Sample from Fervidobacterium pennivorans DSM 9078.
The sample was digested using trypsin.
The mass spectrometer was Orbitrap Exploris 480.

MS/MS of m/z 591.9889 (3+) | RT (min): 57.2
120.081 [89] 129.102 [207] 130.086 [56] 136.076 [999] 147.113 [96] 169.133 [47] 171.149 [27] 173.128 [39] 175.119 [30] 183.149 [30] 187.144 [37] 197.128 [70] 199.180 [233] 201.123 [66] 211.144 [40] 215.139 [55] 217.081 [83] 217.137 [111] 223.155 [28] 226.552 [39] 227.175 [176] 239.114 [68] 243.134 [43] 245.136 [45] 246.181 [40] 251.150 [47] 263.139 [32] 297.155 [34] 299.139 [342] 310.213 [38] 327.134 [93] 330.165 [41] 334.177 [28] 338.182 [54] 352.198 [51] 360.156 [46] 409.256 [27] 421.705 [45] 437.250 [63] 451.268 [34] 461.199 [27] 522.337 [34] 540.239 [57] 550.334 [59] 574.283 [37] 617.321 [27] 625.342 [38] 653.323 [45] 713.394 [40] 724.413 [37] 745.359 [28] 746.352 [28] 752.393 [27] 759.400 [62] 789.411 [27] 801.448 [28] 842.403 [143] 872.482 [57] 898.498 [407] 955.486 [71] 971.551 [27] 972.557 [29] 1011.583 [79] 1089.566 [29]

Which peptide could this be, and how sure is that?
YYVVTHLPAQQDIVK
Confidence in the match: 99%

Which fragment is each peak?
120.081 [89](unassigned) 129.102 [207](y1-H2O) 130.086 [56](y1-NH3) 136.076 [999](immonium Y) 147.113 [96](y1) 169.133 [47](unassigned) 171.149 [27](unassigned) 173.128 [39](internal VT-CO) 175.119 [30](unassigned) 183.149 [30](unassigned) 187.144 [37](unassigned) 197.128 [70](unassigned) 199.180 [233](unassigned) 201.123 [66](internal VT) 211.144 [40](unassigned) 215.139 [55](unassigned) 217.081 [83](unassigned) 217.137 [111](unassigned) 223.155 [28](internal HL-CO) 226.552 [39](unassigned) 227.175 [176](unassigned) 239.114 [68](internal TH) 243.134 [43](unassigned) 245.136 [45](unassigned) 246.181 [40](y2) 251.150 [47](internal HL) 263.139 [32](internal YV) 297.155 [34](internal PAQ) 299.139 [342](a2) 310.213 [38](unassigned) 327.134 [93](b2) 330.165 [41](unassigned) 334.177 [28](unassigned) 338.182 [54](internal VTH) 352.198 [51](internal THL) 360.156 [46](unassigned) 409.256 [27](unassigned) 421.705 [45](unassigned) 437.250 [63](internal VVTH) 451.268 [34](internal VTHL) 461.199 [27](unassigned) 522.337 [34](unassigned) 540.239 [57](internal PAQQD) 550.334 [59](unassigned) 574.283 [37](unassigned) 617.321 [27](unassigned) 625.342 [38](y11 2+) 653.323 [45](internal PAQQDI) 713.394 [40](unassigned) 724.413 [37](y13 2+) 745.359 [28](b6-H2O) 746.352 [28](unassigned) 752.393 [27](unassigned) 759.400 [62](unassigned) 789.411 [27](unassigned) 801.448 [28](y7) 842.403 [143](unassigned) 872.482 [57](unassigned) 898.498 [407](y8) 955.486 [71](unassigned) 971.551 [27](unassigned) 972.557 [29](unassigned) 1011.583 [79](y9) 1089.566 [29](unassigned)
Further peaks fit a co-eluting peptide: IPVIAAGGIADGK [z=2] - b2 211.144, b3 310.213, y7 617.321, y9 759.400, y10 872.482, y11 971.551